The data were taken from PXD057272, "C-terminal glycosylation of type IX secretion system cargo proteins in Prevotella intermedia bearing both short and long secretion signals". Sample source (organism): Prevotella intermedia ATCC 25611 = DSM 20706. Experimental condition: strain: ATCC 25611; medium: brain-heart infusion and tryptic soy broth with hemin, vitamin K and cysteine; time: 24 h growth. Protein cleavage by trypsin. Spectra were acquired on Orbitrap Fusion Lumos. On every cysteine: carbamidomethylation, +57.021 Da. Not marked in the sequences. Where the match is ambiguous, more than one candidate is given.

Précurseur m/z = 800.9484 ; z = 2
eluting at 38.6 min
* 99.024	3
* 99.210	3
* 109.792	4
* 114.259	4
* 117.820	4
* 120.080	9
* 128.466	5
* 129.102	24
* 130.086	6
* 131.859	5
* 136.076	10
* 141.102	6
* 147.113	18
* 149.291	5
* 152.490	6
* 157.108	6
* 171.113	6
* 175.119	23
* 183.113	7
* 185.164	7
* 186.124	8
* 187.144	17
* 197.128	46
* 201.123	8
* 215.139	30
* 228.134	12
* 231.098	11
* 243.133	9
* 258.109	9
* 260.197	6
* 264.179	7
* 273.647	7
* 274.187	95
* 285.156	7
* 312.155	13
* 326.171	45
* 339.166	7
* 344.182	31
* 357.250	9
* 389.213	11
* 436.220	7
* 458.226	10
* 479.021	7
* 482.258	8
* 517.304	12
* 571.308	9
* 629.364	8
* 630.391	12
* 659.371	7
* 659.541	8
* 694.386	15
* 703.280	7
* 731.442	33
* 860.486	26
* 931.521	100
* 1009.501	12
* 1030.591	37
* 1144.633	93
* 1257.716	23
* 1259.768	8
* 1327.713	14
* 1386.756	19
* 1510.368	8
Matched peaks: y1 +R at 175.119; y2 +V at 274.187; y3 +D at 389.213; y4 +K at 517.304; y5 +L at 630.391; y6 +T at 731.442; y7 +E at 860.486; y8 +A at 931.521; y9 +V at 1030.591; y10 +N at 1144.633; y11 +I at 1257.716; y11++ at 629.364; y12 +E at 1386.756; b2 +IT at 215.139; b3 +E at 344.182; b5 +IN at 571.308; b12 at 1327.713; y1-H2O at 157.108; b2-H2O at 197.128; b3-H2O at 326.171; a2 at 187.144; internal VA at 171.113; internal IN at 228.134; internal TE at 231.098; internal EI at 243.133; internal NVA at 285.156; internal TEIN at 458.226
ID: ITEINVAETLKDVR [99%]
Modifications: none; Elemental formula: C69H121N19O24; Error: -0.6 ppm; Intensity explained: 72%; Bonds covered: 12 of 13; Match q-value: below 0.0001; Protein match: Signal recognition particle protein (ffh, A0A2M8TPJ8); Organism: Prevotella intermedia; Observed mass: 1599.882 Da